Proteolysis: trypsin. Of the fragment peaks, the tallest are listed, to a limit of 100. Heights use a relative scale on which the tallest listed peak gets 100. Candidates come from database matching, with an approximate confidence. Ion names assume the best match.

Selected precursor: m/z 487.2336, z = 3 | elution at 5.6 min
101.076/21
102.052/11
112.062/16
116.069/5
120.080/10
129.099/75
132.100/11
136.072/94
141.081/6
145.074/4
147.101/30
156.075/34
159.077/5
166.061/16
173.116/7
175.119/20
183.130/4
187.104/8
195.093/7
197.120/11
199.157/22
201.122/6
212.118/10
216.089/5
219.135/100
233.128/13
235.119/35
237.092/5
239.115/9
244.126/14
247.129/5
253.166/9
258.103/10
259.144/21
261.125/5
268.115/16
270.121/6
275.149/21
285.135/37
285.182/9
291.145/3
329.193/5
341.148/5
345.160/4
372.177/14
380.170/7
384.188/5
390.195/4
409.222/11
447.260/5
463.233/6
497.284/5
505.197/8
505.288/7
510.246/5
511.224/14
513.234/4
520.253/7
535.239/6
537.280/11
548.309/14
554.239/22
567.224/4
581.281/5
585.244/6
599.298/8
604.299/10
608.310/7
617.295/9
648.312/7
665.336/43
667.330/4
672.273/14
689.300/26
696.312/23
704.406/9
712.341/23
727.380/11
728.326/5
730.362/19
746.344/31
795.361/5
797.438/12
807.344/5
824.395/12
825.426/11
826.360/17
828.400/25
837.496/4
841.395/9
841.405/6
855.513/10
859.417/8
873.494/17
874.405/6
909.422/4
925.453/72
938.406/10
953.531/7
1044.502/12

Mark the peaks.
175.119 y1 | 409.222 y3 | 537.280 y4 | 608.310 y5 | 665.336 y6 | 828.400 y7 | 925.453 y8 | 463.233 y8++ | 261.125 b2 | 535.239 b4 | 795.361 b6 | 520.253 y4-NH3 | 648.312 y6-NH3 | 380.170 b3-H2O | 233.128 a2

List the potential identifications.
{"YPHHPYGAQYAR": "high, 99%"}